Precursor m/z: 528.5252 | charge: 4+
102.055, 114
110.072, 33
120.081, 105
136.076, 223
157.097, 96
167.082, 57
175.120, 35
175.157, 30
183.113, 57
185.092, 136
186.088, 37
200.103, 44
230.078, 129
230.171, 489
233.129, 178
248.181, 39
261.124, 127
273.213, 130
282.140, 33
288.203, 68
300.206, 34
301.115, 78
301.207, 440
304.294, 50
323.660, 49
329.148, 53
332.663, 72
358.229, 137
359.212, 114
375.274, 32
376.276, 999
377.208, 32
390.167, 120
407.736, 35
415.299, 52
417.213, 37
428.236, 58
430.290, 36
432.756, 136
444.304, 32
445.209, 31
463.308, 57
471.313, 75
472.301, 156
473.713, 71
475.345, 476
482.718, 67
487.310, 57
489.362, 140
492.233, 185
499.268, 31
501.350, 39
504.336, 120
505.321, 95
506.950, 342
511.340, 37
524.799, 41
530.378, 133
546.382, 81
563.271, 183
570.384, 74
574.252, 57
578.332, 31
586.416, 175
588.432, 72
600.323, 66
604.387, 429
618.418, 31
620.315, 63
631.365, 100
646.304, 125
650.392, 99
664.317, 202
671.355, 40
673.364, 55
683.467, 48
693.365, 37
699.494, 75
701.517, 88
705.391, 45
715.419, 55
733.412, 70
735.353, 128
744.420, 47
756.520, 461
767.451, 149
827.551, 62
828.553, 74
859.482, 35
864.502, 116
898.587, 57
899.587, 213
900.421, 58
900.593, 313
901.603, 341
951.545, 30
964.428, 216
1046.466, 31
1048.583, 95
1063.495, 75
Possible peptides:
1) [TMT6plex]-M[Oxidation]DATANDVPSPYEVK[TMT6plex]	near certain, 99%
Chemical formula: C86[13C]8H149N19[15N]2O31S; Calculated monoisotopic mass: 2110.0658 Da; Mass error: +2.8 ppm; Explained intensity: 43%; Backbone bonds with an ion: 13 of 14; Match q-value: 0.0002; Protein: Protein disulfide-isomerase A3 (Pdia3, P11598); Position in protein: 434-448; Neutral mass: 2110.072 Da
Peak annotations:
- y1, 376.28
- y2, 475.35
- y3, 604.39
- y4, 767.45
- y5, 864.50
- y5++, 432.76
- y6, 951.55
- y7, 1048.58
- y7++, 524.80
- b1, 377.21
- b2, 492.23
- b3, 563.27
- b4, 664.32
- b5, 735.35
- b7, 964.43
- b8, 1063.50
- b2-CH4SO, 428.24
- b4-CH4SO, 600.32
- b4-H2O, 646.30
- b5-CH4SO, 671.36
- b7-CH4SO, 900.42
- b8-NH3, 1046.47
- internal AND, 301.12
- internal NDV, 329.15
- internal PYE, 390.17
- internal PSPY, 445.21
- internal PSPYE, 574.25
- Imm-E, 102.06
- Imm-Y, 136.08
- tag ion, 230.17

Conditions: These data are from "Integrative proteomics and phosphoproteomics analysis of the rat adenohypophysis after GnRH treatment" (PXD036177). The sample was prepared from Rattus norvegicus. Proteolytic enzyme: trypsin. The instrument was Q Exactive HF, and the fragmentation method was HCD.